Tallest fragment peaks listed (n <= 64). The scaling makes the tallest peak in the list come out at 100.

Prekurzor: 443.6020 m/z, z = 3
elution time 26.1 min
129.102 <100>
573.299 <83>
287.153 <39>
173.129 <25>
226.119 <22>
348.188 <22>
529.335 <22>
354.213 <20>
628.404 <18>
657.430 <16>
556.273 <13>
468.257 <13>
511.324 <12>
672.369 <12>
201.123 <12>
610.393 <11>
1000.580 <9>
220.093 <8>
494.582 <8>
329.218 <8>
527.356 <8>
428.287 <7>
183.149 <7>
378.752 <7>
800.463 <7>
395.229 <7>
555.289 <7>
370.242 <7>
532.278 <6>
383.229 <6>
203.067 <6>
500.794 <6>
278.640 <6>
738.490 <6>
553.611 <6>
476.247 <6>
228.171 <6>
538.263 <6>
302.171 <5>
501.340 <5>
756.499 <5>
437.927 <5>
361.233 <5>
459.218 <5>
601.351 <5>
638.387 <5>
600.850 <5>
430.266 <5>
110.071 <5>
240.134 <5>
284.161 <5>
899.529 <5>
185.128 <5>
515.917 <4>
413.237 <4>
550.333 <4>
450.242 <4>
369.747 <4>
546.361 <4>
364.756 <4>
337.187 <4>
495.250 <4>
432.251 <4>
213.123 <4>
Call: KTVTVKVPQKNS
Probability correct: 0.99
Elemental formula: C58H105N17O18
Precursor error: +1.4 ppm
Share of listed intensity explained: 67%
Bonds covered: 10 of 11
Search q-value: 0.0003
Measured neutral mass: 1327.784 Da
Order not fixed by the main ion series: N11-S12
Peak annotations: 573.299 -> y5, 287.153 -> y5++, 173.129 -> internal TV-CO, 226.119 -> internal PQ, 348.188 -> y3, 529.335 -> b5, 354.213 -> internal PQK, 657.430 -> b6, 556.273 -> y5-NH3, 468.257 -> internal PQKN, 511.324 -> b5-H2O, 672.369 -> y6, 201.123 -> internal TV, 1000.580 -> y9, 220.093 -> y2, 329.218 -> b3, 428.287 -> internal VTVK, 378.752 -> b7++, 800.463 -> y7, 555.289 -> y5-H2O, 370.242 -> b7-NH3++, 203.067 -> y2-NH3, 500.794 -> y9++, 278.640 -> y5-NH3++, 738.490 -> b7-H2O, 476.247 -> y4, 228.171 -> internal VK, 302.171 -> internal TVT, 501.340 -> a5, 756.499 -> b7, 437.927 -> precursor-NH3+++, 459.218 -> y4-NH3, 601.351 -> y11++ 13C, 600.850 -> y11++, 430.266 -> b4, 284.161 -> internal TVT-H2O, 899.529 -> y8, 413.237 -> b4-NH3, 550.333 -> y10++, 369.747 -> b7-H2O++, 213.123 -> b2-NH3

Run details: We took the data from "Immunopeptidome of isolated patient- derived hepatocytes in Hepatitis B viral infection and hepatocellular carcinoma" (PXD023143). Taxon: Homo sapiens. The sample: extract: HLA-I bound peptides (immunoprecipitation). Protease digestion: not performed. The instrument in this experiment was Orbitrap Fusion Lumos; ions were fragmented by HCD.